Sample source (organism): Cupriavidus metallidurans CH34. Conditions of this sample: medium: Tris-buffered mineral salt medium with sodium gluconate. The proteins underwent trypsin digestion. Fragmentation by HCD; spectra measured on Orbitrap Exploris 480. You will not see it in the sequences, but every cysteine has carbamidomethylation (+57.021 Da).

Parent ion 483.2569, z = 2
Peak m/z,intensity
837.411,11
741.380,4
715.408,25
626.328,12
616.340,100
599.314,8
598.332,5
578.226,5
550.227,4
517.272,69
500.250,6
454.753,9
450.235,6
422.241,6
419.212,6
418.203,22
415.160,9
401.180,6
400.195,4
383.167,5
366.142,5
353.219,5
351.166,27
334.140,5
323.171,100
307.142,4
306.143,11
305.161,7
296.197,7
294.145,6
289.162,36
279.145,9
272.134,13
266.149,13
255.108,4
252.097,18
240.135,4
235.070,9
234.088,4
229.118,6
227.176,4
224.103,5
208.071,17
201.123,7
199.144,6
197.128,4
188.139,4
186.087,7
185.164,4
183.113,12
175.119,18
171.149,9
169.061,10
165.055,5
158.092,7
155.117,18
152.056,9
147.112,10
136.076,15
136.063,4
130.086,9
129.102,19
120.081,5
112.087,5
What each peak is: no ion series assigned
Assignment: no reliable match